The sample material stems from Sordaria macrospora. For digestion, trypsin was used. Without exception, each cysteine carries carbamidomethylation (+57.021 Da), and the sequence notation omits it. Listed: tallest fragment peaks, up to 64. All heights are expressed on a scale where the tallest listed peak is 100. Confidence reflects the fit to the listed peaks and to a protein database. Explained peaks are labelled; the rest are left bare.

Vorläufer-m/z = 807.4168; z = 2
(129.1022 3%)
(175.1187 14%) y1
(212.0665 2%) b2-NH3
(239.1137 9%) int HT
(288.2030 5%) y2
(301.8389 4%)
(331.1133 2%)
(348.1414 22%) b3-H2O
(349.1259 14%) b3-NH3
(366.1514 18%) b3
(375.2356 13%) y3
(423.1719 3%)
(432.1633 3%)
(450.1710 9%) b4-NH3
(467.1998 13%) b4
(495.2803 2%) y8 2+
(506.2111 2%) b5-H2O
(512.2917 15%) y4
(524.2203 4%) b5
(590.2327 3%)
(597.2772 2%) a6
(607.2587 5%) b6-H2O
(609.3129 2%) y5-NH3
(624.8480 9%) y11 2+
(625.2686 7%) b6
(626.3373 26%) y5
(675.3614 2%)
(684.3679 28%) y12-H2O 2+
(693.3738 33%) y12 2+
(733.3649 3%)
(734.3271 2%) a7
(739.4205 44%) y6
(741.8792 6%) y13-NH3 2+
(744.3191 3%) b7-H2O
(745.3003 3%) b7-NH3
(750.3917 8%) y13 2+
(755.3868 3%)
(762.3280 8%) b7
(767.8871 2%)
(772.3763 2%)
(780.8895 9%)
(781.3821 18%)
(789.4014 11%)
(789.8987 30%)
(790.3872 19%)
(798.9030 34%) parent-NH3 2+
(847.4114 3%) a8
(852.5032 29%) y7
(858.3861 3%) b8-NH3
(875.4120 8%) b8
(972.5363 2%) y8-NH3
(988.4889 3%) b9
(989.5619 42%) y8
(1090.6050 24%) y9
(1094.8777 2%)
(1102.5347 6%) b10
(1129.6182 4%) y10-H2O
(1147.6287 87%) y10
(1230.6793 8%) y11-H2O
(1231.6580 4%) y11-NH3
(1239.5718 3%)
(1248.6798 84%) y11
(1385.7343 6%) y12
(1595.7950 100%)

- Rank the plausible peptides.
  NNHTGTHILNHSLR [0.99]

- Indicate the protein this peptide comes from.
  Alanine--tRNA ligase (ALA1, A0A8S8ZG11), residues 740 to 753.